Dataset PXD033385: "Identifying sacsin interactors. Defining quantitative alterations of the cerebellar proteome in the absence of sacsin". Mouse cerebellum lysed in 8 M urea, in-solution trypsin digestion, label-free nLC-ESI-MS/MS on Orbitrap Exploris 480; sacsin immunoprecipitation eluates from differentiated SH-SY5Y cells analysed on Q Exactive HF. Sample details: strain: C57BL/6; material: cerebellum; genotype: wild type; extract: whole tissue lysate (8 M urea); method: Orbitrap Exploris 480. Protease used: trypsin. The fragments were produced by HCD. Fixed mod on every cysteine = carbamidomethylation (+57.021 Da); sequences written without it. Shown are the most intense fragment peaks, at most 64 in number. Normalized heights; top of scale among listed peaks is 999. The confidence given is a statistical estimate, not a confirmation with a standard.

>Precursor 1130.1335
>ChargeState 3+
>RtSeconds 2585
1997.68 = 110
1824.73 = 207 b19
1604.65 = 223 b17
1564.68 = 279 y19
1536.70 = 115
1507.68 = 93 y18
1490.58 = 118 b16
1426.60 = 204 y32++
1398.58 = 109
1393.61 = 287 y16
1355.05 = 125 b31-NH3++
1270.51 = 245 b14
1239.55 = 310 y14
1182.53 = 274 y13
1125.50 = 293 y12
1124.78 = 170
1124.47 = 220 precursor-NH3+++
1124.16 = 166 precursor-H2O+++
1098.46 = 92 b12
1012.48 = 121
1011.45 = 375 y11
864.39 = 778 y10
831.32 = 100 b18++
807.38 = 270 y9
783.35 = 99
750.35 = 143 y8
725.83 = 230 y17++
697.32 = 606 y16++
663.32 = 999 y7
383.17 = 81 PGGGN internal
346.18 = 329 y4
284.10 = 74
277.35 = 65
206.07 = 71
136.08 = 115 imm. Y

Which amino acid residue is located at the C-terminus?
R, arginine.

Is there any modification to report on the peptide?
None to report.

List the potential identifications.
GGSDGYGSGRGFGDGYNGYGGGPGGGNFGGSPGYGGGR - 99%